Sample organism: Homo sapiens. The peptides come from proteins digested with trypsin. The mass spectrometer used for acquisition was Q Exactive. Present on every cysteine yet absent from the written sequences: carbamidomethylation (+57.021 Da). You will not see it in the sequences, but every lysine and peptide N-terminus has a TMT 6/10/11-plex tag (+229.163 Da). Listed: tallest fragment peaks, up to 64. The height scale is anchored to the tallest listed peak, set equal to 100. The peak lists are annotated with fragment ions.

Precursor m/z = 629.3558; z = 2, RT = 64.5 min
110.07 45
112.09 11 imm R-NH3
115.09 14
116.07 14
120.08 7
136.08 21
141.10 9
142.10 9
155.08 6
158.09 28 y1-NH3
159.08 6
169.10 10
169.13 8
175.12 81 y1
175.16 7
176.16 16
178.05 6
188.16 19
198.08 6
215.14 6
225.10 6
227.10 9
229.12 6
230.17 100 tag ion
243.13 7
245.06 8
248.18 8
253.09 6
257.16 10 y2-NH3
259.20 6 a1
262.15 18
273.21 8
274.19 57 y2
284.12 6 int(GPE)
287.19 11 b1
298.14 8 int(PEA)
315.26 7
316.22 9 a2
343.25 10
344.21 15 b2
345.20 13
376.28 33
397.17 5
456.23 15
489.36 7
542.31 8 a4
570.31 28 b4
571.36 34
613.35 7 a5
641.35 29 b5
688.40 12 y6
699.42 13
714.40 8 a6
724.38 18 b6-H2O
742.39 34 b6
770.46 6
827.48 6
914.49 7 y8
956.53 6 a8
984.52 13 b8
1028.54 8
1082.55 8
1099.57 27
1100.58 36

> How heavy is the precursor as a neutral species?
Applying (m/z − 1.00728) × 2 yields 1256.697 Da.

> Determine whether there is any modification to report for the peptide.
Negative.

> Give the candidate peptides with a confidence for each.
1. GGPEATLEVR	0.99

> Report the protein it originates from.
Multidrug and toxin extrusion protein 1 (SLC47A1, Q96FL8), residues 12 to 21.

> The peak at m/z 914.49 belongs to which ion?
m/z 914.49 is y8: the last 8 residues (PEATLEVR), charge 1+.